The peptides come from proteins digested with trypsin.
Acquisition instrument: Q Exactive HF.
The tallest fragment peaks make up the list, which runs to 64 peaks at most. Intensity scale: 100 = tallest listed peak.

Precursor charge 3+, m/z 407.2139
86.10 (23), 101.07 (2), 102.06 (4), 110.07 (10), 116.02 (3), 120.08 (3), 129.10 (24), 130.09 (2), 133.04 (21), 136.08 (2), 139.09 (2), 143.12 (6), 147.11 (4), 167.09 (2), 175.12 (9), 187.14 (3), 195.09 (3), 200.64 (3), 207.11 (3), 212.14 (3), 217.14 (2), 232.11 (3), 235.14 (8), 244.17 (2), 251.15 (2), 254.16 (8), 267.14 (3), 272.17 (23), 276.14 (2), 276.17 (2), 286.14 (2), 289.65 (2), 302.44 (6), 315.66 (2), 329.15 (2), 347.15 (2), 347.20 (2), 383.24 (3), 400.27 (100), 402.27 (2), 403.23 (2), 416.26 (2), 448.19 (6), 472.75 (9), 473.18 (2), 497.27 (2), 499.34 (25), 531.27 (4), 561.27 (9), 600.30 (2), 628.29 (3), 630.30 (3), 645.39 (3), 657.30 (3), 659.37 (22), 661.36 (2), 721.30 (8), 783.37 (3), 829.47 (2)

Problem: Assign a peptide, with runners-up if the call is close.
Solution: M[Oxidation]KDGLC[Carbamidomethyl]VPRK
Assignment confidence: 99%

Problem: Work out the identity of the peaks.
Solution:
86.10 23 immonium L/I
101.07 2 ?
102.06 4 ?
110.07 10 ?
116.02 3 ?
120.08 3 ?
129.10 24 y1-H2O
130.09 2 y1-NH3
133.04 21 immonium C(cam)
136.08 2 ?
139.09 2 ?
143.12 6 ?
147.11 4 y1
167.09 2 ?
175.12 9 ?
187.14 3 ?
195.09 3 ?
200.64 3 y3^2+
207.11 3 ?
212.14 3 b2-CH4SO
217.14 2 ?
232.11 3 ?
235.14 8 ?
244.17 2 ?
251.15 2 ?
254.16 8 internal-PR
267.14 3 ?
272.17 23 ?
276.14 2 b2
276.17 2 ?
286.14 2 internal-DGL
289.65 2 ?
302.44 6 ?
315.66 2 ?
329.15 2 ?
347.15 2 ?
347.20 2 ?
383.24 3 y3-NH3
400.27 100 y3
402.27 2 ?
403.23 2 ?
416.26 2 ?
448.19 6 b4
472.75 9 y8^2+
473.18 2 ?
497.27 2 b5-CH4SO
499.34 25 y4
531.27 4 ?
561.27 9 b5
600.30 2 ?
628.29 3 ?
630.30 3 ?
645.39 3 ?
657.30 3 b6-CH4SO
659.37 22 y5
661.36 2 ?
721.30 8 b6
783.37 3 ?
829.47 2 y7

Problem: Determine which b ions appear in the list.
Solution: b2, b4, b5 and b6.

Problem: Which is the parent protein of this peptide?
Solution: Apolipoprotein M (APOM, O95445), residues 90 to 99.

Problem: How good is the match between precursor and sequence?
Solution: The calculated m/z equals 407.2144; accordingly, the error equals -1.2 ppm.